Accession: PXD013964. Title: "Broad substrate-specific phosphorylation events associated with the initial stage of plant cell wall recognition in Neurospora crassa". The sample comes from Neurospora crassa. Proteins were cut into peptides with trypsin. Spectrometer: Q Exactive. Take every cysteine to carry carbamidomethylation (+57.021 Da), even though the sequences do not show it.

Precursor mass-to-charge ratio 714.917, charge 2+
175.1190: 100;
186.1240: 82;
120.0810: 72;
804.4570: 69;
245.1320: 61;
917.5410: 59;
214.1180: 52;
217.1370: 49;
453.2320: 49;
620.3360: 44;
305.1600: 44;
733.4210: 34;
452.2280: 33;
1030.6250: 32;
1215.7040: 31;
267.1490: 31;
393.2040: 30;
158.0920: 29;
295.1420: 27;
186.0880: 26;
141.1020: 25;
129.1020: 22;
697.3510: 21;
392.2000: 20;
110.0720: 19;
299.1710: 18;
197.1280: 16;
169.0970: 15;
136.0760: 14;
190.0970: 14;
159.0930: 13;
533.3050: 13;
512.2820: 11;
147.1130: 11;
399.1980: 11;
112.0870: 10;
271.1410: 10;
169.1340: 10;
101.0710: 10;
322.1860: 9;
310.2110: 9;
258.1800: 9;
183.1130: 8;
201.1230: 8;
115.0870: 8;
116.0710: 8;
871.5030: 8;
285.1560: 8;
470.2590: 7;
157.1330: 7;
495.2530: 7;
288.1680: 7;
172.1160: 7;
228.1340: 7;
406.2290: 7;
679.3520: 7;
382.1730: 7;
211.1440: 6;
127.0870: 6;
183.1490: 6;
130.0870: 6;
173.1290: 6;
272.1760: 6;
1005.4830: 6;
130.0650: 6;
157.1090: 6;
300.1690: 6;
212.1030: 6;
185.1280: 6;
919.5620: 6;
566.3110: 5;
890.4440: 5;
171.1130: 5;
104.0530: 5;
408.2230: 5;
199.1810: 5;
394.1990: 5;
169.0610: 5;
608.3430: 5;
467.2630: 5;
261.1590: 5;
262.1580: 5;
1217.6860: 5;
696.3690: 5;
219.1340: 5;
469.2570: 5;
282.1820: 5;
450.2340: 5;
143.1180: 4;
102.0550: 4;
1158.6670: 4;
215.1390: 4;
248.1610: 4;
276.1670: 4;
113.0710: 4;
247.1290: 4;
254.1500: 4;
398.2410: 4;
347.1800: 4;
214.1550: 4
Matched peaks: 101.0710 is imm. Q | 112.0870 is imm. R-NH3 | 157.1090 is y_1-H2O | 158.0920 is y_1-NH3 | 175.1190 is y_1 | 186.1240 is a_2 | 214.1180 is b_2 | 271.1410 is b_3 | 276.1670 is y_2 | 285.1560 is internal-VGQ | 299.1710 is internal-GQL | 382.1730 is b_4-NH3 | 398.2410 is internal-VGQL | 399.1980 is b_4 | 495.2530 is b_5-NH3 | 512.2820 is b_5 | 533.3050 is y_5 | 608.3430 is b_6-NH3 | 620.3360 is y_6 | 733.4210 is y_7 | 804.4570 is y_8 | 917.5410 is y_9 | 1030.6250 is y_10 | 1215.7040 is y_12
Rank 1: NVGQLLAISGTVTR (90%)
PTMs: none | Formula: C61H109N19O20 | Monoisotopic mass: 1427.8096 Da | Share of listed intensity explained: 41% | Bond coverage: 10 of 13 | From protein: DNA replication licensing factor MCM6 (NCU05194, Q7S9D8) | Location: 244-257 | Precursor neutral mass: 1427.819 Da | Order taken from the database: N1-V2, G10-V12